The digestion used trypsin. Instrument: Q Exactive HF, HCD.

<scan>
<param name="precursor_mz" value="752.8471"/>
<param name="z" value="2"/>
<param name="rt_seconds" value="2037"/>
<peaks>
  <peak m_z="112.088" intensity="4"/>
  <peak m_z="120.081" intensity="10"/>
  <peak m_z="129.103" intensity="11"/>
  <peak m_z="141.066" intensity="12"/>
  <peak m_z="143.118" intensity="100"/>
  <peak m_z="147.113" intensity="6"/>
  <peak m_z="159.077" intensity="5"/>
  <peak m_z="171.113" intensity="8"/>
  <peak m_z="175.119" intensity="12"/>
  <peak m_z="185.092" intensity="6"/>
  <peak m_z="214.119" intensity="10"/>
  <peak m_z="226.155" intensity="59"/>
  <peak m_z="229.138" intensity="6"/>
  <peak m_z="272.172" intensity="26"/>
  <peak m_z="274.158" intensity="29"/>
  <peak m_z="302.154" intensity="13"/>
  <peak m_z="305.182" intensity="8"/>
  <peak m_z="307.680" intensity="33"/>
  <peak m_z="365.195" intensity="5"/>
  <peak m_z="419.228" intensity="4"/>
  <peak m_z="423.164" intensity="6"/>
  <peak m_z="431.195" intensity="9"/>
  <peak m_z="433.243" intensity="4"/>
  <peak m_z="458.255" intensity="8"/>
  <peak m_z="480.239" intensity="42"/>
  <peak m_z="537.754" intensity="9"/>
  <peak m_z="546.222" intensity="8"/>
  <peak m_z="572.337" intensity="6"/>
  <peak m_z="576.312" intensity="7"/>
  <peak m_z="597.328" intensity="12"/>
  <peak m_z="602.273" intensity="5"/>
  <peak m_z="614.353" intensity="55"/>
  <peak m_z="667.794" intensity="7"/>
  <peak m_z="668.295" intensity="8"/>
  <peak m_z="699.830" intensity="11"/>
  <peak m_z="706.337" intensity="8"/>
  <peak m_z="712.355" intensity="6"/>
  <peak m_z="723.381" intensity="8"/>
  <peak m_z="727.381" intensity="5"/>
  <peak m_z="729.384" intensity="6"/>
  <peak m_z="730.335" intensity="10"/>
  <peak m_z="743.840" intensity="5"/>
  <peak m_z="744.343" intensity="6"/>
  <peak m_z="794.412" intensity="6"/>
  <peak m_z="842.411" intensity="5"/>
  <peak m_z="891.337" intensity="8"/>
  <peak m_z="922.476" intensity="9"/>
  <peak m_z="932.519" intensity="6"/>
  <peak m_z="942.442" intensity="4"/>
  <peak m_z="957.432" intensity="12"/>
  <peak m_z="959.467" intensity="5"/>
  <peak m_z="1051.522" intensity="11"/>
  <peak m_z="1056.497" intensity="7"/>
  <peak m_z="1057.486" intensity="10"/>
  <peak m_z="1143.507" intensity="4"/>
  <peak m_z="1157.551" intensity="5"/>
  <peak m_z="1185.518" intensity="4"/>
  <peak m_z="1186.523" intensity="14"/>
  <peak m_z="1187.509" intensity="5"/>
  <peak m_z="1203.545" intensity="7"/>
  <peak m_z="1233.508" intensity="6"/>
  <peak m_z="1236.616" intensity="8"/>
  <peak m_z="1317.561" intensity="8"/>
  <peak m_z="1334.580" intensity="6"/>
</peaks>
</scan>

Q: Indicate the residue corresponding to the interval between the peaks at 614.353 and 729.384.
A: Measured gap 115.031 versus residue mass 115.027: a match to aspartate (D).

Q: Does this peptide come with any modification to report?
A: Yes. To report: carbamidomethylation on the N-terminus.

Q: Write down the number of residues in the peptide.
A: A total of 11 residues.

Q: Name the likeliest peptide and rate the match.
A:
1. (cam)-LMEDTEDWRPR [0.85]

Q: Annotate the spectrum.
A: a1 = 143.12 | y4 = 614.35 | y7++ = 480.24 | a2 = 274.16 | y2 = 272.17 | y9-NH3 = 1186.52 | b2 = 302.15 | y4-NH3 = 597.33 | y1 = 175.12 | b3 = 431.20 | y8++ = 537.75 | b4 = 546.22 | y10-NH3 = 1317.56 | b1 = 171.11 | b7 = 891.34 | y10++ M+1 = 668.30 | y10++ = 667.79 | y9 = 1203.55 | y8-H2O = 1056.50 | prec-H2O++ M+1 = 744.34 | y5 = 729.38 | y5-NH3 = 712.36 | y10 = 1334.58 | y7 = 959.47 | prec-H2O++ = 743.84 | y9++ = 602.27 | y5++ = 365.20 | immonium R-NH3 = 112.09 | y7-NH3 = 942.44